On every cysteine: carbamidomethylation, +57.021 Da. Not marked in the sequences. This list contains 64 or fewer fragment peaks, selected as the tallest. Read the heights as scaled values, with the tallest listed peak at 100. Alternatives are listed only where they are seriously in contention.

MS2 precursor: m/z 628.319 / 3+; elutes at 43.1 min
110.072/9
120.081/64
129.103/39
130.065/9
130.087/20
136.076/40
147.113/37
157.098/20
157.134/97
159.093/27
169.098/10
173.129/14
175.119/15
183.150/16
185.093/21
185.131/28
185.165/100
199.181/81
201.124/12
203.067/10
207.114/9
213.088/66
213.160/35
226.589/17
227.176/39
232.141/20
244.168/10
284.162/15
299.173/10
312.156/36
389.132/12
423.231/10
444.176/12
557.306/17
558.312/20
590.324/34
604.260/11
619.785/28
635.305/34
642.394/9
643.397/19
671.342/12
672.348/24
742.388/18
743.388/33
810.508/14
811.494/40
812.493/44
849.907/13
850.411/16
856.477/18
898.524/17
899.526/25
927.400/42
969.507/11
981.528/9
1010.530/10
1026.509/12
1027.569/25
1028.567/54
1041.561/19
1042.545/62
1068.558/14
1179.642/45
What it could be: {"AISDEGMPIYQRPFMK": 0.90}
Modifications: none
Calculated monoisotopic mass: 1881.9117 Da
Intensity explained: 27%
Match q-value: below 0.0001
Annotated peaks:
a2+: 157.13
F immonium: 120.08
y9+: 1179.64
Y immonium: 136.08
y1-H2O+: 129.10
y1+: 147.11
y9++: 590.32
b2+: 185.13
y1-NH3+: 130.09
y14++ M+1: 850.41
y14++: 849.91
int. SDEG: 389.13
y7+: 969.51
a3+: 244.17

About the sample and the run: Material from Arabidopsis thaliana was analysed. Sample conditions: strain: Col-0; genotype: wild type; treatment: 15N metabolic labelling. The protease used was trypsin. Run on Orbitrap Exploris 240, fragmented with HCD.